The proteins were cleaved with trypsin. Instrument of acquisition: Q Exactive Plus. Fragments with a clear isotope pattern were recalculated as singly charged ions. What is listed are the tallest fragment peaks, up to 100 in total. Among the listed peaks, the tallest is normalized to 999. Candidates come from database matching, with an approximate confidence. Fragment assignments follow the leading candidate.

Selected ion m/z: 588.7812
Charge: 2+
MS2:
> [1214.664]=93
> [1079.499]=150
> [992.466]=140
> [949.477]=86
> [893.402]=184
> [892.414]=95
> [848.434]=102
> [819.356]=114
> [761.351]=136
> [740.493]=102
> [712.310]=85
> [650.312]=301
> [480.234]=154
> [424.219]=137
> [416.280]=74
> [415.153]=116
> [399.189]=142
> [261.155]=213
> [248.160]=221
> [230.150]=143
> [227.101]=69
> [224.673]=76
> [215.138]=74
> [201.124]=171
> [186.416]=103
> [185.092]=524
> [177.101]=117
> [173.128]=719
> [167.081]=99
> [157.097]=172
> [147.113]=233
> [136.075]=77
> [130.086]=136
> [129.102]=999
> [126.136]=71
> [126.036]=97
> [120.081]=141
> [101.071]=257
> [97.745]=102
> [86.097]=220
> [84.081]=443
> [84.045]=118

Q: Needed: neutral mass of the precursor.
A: In daltons, 1175.548, from (m/z − 1.00728) × 2.

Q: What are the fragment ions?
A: 84.045 (imm E-H2O), 84.081 (imm K-NH3), 101.071 (imm Q), 129.102 (y1-H2O), 130.086 (y1-NH3), 136.075 (imm Y), 147.113 (y1), 157.097 (a2), 167.081 (b2-H2O), 185.092 (b2), 261.155 (y2), 399.189 (b4), 424.219 (y3), 650.312 (y5), 761.351 (y6-NH3), 893.402 (y7), 992.466 (y8), 1079.499 (y9)

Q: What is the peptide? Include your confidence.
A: PSVDQPEYNK
Probability correct: 0.99
Could also be: none

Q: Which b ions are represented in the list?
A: b2 and b4.